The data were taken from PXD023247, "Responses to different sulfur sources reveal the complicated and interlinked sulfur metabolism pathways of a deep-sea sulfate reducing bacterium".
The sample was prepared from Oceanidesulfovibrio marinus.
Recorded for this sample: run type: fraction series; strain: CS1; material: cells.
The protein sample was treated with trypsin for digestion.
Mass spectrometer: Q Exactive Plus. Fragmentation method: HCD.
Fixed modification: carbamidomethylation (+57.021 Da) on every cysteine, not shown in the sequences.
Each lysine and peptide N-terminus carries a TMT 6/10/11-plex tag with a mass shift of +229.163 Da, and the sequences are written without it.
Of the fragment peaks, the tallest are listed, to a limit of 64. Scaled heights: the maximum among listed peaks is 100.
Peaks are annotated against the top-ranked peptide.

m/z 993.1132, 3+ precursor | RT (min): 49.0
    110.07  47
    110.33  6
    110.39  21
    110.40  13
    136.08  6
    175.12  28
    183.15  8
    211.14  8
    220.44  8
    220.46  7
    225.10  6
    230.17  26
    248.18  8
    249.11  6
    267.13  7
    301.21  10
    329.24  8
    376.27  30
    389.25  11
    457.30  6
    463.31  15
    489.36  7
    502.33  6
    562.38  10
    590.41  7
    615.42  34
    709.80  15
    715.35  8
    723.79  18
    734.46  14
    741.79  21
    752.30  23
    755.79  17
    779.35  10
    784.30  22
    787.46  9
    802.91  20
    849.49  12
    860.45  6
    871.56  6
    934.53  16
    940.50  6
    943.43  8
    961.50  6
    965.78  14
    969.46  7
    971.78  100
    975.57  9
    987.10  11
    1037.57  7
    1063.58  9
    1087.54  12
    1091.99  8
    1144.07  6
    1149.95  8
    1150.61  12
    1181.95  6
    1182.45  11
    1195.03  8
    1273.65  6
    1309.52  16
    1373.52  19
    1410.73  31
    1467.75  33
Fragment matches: 110.07 [H immonium], 136.08 [Y immonium], 175.12 [y1], 230.17 [tag ion], 301.21 [b1], 389.25 [y3], 502.33 [y4], 615.42 [y5], 715.35 [b5-CH4SO], 755.79 [b10++], 779.35 [b5], 784.30 [b11++], 787.46 [y7], 802.91 [y14++], 934.53 [y8], 971.78 [prec-CH4SO+++], 987.10 [prec-H2O+++], 1063.58 [y9], 1150.61 [y10], 1181.95 [b18++], 1182.45 [b18++ isotope], 1309.52 [b9-CH4SO], 1373.52 [b9], 1410.73 [y12], 1467.75 [y13]
Candidate peptides:
  AM[Oxidation]ESDW[Dioxidation]TCDHGPYSEFGDLLTLR: 85%
PTMs: oxidation on M2 and dioxidation on W6
Theoretical neutral mass: 2976.3109 Da
Cleavages seen: 13 of 22
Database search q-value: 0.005
Neutral mass: 2976.318 Da
Order taken from the database: M2-D5, W6-D9, P12-Y13, G17-D18, T21-L22